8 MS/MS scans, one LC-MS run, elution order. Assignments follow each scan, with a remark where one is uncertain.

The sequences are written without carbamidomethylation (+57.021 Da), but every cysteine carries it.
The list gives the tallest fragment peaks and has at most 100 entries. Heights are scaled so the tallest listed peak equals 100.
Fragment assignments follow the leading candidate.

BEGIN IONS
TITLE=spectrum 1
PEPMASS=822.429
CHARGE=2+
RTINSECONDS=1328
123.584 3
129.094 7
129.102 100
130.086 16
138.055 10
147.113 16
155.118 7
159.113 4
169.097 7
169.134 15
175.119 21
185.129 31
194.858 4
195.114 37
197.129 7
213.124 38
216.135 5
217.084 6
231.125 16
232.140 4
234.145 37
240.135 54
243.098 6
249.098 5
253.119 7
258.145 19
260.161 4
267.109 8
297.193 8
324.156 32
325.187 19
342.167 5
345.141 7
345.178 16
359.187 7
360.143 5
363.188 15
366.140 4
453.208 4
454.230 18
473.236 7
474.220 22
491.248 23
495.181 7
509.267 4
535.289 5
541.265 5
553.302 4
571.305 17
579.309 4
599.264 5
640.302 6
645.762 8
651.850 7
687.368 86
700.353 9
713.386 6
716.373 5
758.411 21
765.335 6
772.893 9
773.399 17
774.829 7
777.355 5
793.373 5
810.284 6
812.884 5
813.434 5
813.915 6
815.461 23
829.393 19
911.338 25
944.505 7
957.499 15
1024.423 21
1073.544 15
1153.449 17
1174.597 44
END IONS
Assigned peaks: [(147.113, "y1"), (234.145, "y2"), (363.188, "y3"), (491.248, "y4"), (687.368, "y6"), (815.461, "y7"), (944.505, "y8"), (1073.544, "y9"), (1174.597, "y10"), (651.850, "y11++"), (716.373, "y12++"), (213.124, "b2"), (342.167, "b3"), (571.305, "b5"), (700.353, "b6"), (829.393, "b7"), (957.499, "b8"), (129.102, "y1-H2O"), (130.086, "y1-NH3"), (216.135, "y2-H2O"), (345.178, "y3-H2O"), (473.236, "y4-H2O"), (474.220, "y4-NH3"), (195.114, "b2-H2O"), (324.156, "b3-H2O"), (553.302, "b5-H2O"), (185.129, "a2"), (813.915, "prec-NH3++"), (169.134, "internal PV-CO"), (197.129, "internal PV"), (217.084, "internal SE"), (240.135, "internal EK-H2O"), (258.145, "internal EK"), (325.187, "internal PVQ"), (345.141, "internal QES"), (360.143, "internal TEE"), (454.230, "internal PVQE"), (541.265, "internal PVQES")]
Sequences that fit:
* [Delta:H(2)C(2)]-VSEKTEEKPVQESK (0.80)

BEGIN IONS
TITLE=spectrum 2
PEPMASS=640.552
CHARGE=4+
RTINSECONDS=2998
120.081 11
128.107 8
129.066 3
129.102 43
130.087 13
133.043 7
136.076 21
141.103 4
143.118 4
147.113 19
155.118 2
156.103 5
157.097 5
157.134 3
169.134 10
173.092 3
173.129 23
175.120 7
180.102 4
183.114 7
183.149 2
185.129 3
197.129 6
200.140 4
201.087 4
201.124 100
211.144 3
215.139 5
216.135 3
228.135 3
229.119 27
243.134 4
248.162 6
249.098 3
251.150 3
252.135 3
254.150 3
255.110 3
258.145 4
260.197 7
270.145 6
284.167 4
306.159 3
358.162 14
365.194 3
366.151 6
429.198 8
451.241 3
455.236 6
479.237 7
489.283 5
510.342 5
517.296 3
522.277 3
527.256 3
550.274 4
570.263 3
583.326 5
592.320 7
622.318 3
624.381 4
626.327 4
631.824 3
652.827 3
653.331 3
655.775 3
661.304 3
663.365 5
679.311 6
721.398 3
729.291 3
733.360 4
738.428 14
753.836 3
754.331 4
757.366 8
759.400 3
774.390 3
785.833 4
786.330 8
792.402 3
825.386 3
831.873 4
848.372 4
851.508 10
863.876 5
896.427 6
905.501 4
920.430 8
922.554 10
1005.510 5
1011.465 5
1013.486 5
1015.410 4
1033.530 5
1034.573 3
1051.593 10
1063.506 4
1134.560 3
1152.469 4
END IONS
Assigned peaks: [(147.113, "y1"), (455.236, "y4"), (570.263, "y5"), (1015.410, "y9"), (1152.469, "y10"), (655.775, "y12++"), (729.291, "y13++"), (785.833, "y14++"), (863.876, "y16++"), (201.124, "b2"), (129.102, "y1-H2O"), (130.087, "y1-NH3"), (753.836, "y14-CH4SO++"), (831.873, "y16-CH4SO++"), (183.114, "b2-H2O"), (270.145, "b3-H2O"), (173.129, "a2"), (228.135, "internal GIG"), (258.145, "internal SGI"), (754.331, "y14-CH4SO++ M+1"), (786.330, "y14++ M+1")]
Sequences that fit:
* VTSLSSSGIGVLM[Oxidation]SAHNDSEDNGHK at M+1 (0.99)
Modifications: oxidation on M13
Molecular formula: C103H168N32O42S
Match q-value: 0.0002
Species: Treponema denticola

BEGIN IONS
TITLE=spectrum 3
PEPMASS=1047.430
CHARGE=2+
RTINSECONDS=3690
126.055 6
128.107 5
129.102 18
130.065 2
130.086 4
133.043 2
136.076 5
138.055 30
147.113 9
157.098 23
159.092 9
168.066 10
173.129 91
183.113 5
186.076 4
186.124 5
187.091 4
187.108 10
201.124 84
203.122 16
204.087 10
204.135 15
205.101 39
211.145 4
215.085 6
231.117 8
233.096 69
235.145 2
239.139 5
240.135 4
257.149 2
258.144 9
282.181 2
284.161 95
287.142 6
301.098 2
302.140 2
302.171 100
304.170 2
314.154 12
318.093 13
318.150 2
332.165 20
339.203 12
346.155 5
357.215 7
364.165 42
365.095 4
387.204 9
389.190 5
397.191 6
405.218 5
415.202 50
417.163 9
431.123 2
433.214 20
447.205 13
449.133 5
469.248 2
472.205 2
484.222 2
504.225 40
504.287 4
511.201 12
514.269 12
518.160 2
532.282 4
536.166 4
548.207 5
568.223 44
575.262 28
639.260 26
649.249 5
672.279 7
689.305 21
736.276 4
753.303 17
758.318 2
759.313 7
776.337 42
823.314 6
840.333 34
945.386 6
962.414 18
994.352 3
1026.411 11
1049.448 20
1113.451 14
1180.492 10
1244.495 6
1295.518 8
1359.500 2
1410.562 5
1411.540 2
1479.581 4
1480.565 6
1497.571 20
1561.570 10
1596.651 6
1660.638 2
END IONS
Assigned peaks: [(147.113, "y1"), (204.135, "y2"), (364.165, "y3"), (511.201, "y4"), (568.223, "y5"), (639.260, "y6"), (753.303, "y7"), (840.333, "y8"), (1026.411, "y9"), (1113.451, "y10"), (1244.495, "y11"), (1359.500, "y12"), (1561.570, "y14"), (1660.638, "y15"), (201.124, "b2"), (302.171, "b3"), (433.214, "b4"), (532.282, "b5"), (129.102, "y1-H2O"), (130.086, "y1-NH3"), (186.124, "y2-H2O"), (187.108, "y2-NH3"), (346.155, "y3-H2O"), (447.205, "y4-CH4SO"), (504.225, "y5-CH4SO"), (575.262, "y6-CH4SO"), (689.305, "y7-CH4SO"), (736.276, "y7-NH3"), (776.337, "y8-CH4SO"), (823.314, "y8-NH3"), (962.414, "y9-CH4SO"), (1049.448, "y10-CH4SO"), (1180.492, "y11-CH4SO"), (1295.518, "y12-CH4SO"), (1497.571, "y14-CH4SO"), (1596.651, "y15-CH4SO"), (183.113, "b2-H2O"), (284.161, "b3-H2O"), (415.202, "b4-H2O"), (514.269, "b5-H2O"), (173.129, "a2"), (405.218, "a4"), (504.287, "a5"), (203.122, "internal MV-CO"), (205.101, "internal TM-CO"), (215.085, "internal TM-H2O"), (231.117, "internal MV"), (233.096, "internal TM"), (314.154, "internal VTM-H2O"), (318.093, "internal SDD"), (318.150, "internal MVS"), (332.165, "internal VTM"), (365.095, "internal GM[Oxidation]C"), (417.163, "internal VSDD"), (449.133, "internal SDDM"), (133.043, "imm. C(cam)"), (159.092, "imm. W")]
Sequences that fit:
* TVTMVSDDMSWSNAGM[Oxidation]CGK at M+1 (0.99)
Modifications: oxidation on M16
Molecular formula: C83H133N23O32S4
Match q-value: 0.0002
Species: Treponema denticola

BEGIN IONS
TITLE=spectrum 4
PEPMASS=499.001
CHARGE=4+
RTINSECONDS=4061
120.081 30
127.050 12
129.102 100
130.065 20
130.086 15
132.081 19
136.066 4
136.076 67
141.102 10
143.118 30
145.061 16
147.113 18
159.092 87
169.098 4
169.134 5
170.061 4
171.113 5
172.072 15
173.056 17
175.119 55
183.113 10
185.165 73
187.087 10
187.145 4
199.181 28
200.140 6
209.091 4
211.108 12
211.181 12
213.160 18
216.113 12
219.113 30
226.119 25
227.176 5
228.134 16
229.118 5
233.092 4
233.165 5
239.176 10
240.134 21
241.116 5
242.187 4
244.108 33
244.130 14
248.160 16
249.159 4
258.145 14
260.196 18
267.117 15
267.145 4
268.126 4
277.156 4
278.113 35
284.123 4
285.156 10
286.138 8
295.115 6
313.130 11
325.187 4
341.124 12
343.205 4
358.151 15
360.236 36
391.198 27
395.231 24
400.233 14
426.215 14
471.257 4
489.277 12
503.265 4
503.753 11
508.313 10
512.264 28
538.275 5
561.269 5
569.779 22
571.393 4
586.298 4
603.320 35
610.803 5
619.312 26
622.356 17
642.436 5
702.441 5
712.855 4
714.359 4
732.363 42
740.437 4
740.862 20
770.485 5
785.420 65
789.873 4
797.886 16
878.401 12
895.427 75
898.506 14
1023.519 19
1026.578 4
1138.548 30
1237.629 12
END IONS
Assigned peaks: [(175.119, "y1"), (360.236, "y3"), (489.277, "y4"), (603.320, "y5"), (732.363, "y6"), (895.427, "y7"), (1023.519, "y8"), (512.264, "y8++"), (1138.548, "y9"), (569.779, "y9++"), (619.312, "y10++"), (740.862, "y12++"), (797.886, "y13++"), (173.056, "b2"), (286.138, "b3"), (343.205, "y3-NH3"), (586.298, "y5-NH3"), (714.359, "y6-H2O"), (878.401, "y7-NH3"), (503.265, "y8-H2O++"), (503.753, "y8-NH3++"), (561.269, "y9-NH3++"), (610.803, "y10-NH3++"), (268.126, "b3-H2O"), (145.061, "a2"), (258.145, "a3"), (285.156, "internal LNG"), (358.151, "internal NGW"), (136.076, "imm. Y"), (159.092, "imm. W")]
Sequences that fit:
* N[Deamidated]GLLNGWVDKYENEGKR (0.50)
* NGLLN[Deamidated]GWVDKYENEGKR (0.40)
Species: Treponema denticola

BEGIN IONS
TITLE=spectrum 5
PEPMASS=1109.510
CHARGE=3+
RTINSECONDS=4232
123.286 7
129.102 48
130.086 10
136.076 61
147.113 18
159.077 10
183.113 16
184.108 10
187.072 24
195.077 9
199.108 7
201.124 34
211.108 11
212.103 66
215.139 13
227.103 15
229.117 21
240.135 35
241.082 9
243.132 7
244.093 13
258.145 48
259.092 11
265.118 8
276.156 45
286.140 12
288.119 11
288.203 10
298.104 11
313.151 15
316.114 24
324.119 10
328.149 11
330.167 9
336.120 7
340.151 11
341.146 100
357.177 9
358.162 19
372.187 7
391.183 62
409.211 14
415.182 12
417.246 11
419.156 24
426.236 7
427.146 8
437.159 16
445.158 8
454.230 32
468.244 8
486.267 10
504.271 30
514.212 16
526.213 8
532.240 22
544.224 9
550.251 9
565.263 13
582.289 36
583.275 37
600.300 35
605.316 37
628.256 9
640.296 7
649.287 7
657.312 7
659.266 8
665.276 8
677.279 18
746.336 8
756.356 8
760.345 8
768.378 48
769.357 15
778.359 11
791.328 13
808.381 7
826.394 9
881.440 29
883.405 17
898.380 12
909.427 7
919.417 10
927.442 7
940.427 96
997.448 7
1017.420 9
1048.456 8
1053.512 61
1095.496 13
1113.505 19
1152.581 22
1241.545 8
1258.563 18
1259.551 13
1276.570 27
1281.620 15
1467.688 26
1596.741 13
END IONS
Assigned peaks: [(147.113, "y1"), (276.156, "y2"), (391.183, "y3"), (504.271, "y4"), (605.316, "y5"), (768.378, "y6"), (883.405, "y7"), (940.427, "y8"), (1053.512, "y9"), (1152.581, "y10"), (1281.620, "y11"), (1467.688, "y13"), (1596.741, "y14"), (229.117, "b2"), (358.162, "b3"), (600.300, "b5"), (826.394, "b7"), (927.442, "b8"), (1113.505, "b10"), (1276.570, "b11"), (129.102, "y1-H2O"), (130.086, "y1-NH3"), (258.145, "y2-H2O"), (211.108, "b2-H2O"), (340.151, "b3-H2O"), (468.244, "b4-H2O"), (582.289, "b5-H2O"), (583.275, "b5-NH3"), (808.381, "b7-H2O"), (909.427, "b8-H2O"), (1095.496, "b10-H2O"), (1258.563, "b11-H2O"), (1259.551, "b11-NH3"), (201.124, "a2"), (330.167, "a3"), (159.077, "internal TG"), (184.108, "internal NP-CO"), (187.072, "internal GE"), (199.108, "internal PE-CO"), (212.103, "internal NP"), (215.139, "internal TI"), (227.103, "internal PE"), (241.082, "internal EE-H2O"), (244.093, "internal NE"), (259.092, "internal EE"), (265.118, "internal YT"), (286.140, "internal IGD"), (288.119, "internal ETG"), (298.104, "internal EGE-H2O"), (316.114, "internal EGE"), (328.149, "internal PET"), (336.120, "internal GDY"), (341.146, "internal NPE"), (357.177, "internal NEL"), (372.187, "internal EKN"), (415.182, "internal GEEV"), (445.158, "internal EGEE"), (454.230, "internal PNEL"), (514.212, "internal PETGE"), (640.296, "internal PNELEG"), (677.279, "internal PETGEY"), (136.076, "imm. Y")]
Sequences that fit:
* EVEKNPETGEYPNELEGEEVIGDYTIDEK at M+1 (0.95)
Modifications: none
Molecular formula: C143H217N33O58
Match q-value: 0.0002
Species: Treponema denticola

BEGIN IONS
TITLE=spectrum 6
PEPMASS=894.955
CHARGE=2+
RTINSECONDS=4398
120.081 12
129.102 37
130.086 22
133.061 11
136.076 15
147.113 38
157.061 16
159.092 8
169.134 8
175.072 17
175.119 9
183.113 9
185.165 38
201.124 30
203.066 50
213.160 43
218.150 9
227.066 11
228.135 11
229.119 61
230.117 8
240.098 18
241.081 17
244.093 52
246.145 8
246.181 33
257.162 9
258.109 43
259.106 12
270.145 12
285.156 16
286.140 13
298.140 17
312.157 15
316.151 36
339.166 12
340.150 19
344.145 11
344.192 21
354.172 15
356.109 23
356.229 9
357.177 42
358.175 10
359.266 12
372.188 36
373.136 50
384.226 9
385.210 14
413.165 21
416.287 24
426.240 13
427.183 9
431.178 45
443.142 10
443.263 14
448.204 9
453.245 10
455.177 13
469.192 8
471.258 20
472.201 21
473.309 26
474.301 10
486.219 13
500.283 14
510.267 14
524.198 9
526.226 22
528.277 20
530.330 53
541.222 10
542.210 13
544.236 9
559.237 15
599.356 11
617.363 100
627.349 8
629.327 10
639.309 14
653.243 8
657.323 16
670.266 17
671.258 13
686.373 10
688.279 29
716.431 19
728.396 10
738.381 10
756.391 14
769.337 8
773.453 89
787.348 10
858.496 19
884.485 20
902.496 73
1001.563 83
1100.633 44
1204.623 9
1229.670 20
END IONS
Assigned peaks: [(147.113, "y1"), (246.181, "y2"), (359.266, "y3"), (416.287, "y4"), (473.309, "y5"), (530.330, "y6"), (617.363, "y7"), (716.431, "y8"), (773.453, "y9"), (902.496, "y10"), (1001.563, "y11"), (1100.633, "y12"), (1229.670, "y13"), (203.066, "b2"), (316.151, "b3"), (431.178, "b4"), (559.237, "b5"), (688.279, "b6"), (787.348, "b7"), (129.102, "y1-H2O"), (130.086, "y1-NH3"), (599.356, "y7-H2O"), (884.485, "y10-H2O"), (298.140, "b3-H2O"), (413.165, "b4-H2O"), (541.222, "b5-H2O"), (542.210, "b5-NH3"), (670.266, "b6-H2O"), (671.258, "b6-NH3"), (769.337, "b7-H2O"), (175.072, "a2"), (185.165, "internal LV-CO"), (201.124, "internal DL-CO"), (213.160, "internal LV"), (228.135, "internal GGL"), (229.119, "internal DL"), (240.098, "internal QE-H2O"), (244.093, "internal DQ"), (258.109, "internal QE"), (259.106, "internal SGGG"), (285.156, "internal GGGL"), (286.140, "internal VEG"), (344.145, "internal DLD"), (357.177, "internal LDQ"), (373.136, "internal DQE"), (385.210, "internal VVEG"), (472.201, "internal DLDQ"), (486.219, "internal LDQE")]
Sequences that fit:
* SDLDQEVVEGVSGGGLVK at M+1 (0.99)
Modifications: none
Molecular formula: C75H126N20O30
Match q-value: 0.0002
Species: Treponema denticola

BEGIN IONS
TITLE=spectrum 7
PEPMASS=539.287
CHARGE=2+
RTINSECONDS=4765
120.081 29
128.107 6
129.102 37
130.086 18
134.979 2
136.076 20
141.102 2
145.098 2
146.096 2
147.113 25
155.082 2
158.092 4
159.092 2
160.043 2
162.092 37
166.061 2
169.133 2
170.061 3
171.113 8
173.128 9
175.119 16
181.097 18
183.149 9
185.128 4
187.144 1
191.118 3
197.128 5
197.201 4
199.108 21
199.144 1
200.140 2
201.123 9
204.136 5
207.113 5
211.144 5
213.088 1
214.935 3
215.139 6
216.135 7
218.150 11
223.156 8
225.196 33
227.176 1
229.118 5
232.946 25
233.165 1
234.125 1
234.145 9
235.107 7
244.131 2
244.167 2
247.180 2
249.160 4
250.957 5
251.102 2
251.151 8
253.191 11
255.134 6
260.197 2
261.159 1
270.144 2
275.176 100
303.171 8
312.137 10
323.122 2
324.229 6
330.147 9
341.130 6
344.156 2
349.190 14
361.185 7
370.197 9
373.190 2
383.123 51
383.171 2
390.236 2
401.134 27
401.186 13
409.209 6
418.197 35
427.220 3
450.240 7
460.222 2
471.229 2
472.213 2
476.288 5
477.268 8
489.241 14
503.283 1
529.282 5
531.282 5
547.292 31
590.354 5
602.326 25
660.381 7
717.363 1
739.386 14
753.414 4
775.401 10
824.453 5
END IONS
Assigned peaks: [(147.113, "y1"), (218.150, "y2"), (349.190, "y3"), (450.240, "y4"), (547.292, "y5"), (660.381, "y6"), (775.401, "y7"), (303.171, "b2"), (418.197, "b3"), (531.282, "b4"), (129.102, "y1-H2O"), (130.086, "y1-NH3"), (200.140, "y2-H2O"), (201.123, "y2-NH3"), (529.282, "y5-H2O"), (162.092, "a1"), (275.176, "a2"), (503.283, "a4"), (312.137, "internal PTM-H2O"), (330.147, "internal PTM"), (401.186, "internal PTMA"), (427.220, "internal DLPT"), (136.076, "imm. Y")]
Sequences that fit:
* [Delta:H(2)C(2)]-YIDLPTMAK (0.90)
Modifications: an acetaldehyde adduct on the N-terminus
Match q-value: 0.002
Species: Treponema denticola

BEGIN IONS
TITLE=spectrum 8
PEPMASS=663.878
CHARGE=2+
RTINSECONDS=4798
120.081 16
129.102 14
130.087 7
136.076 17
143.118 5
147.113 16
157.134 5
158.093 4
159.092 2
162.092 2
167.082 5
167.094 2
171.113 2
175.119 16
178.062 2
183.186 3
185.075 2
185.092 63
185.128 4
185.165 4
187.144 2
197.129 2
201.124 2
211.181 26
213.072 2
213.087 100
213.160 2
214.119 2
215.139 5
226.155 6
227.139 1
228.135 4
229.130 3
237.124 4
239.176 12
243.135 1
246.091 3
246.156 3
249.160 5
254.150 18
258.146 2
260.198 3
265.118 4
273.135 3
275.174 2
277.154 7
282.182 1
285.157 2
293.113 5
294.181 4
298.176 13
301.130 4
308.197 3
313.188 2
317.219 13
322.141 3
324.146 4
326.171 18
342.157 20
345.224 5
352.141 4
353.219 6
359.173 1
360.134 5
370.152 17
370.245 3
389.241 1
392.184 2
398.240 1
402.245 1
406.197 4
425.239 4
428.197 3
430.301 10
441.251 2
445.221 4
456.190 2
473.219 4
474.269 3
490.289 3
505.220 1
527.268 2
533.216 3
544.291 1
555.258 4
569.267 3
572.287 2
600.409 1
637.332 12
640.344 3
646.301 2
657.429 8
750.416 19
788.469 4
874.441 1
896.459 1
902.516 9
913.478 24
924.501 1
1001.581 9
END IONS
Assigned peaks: [(147.113, "y1"), (260.198, "y2"), (317.219, "y3"), (430.301, "y4"), (600.409, "y6"), (657.429, "y7"), (788.469, "y8"), (902.516, "y9"), (1001.581, "y10"), (213.087, "b2"), (326.171, "b3"), (425.239, "b4"), (129.102, "y1-H2O"), (130.087, "y1-NH3"), (185.092, "a2"), (298.176, "a3"), (228.135, "internal GGL"), (246.091, "internal MGG"), (359.173, "internal MGGL"), (360.134, "internal NMGG"), (398.240, "internal AIVN")]
Sequences that fit:
* [Delta:H(2)C(2)]-DAIVNMGGLIGIK (0.85)
Modifications: an acetaldehyde adduct on the N-terminus
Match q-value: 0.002
Species: Treponema denticola

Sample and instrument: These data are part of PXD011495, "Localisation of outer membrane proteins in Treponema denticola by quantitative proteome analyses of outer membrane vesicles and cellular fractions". organism=Treponema denticola ATCC 35405. Sample details: strain: ATCC 35405. Peptides were produced with trypsin as the protease. Fragmentation: HCD; instrument: Q Exactive.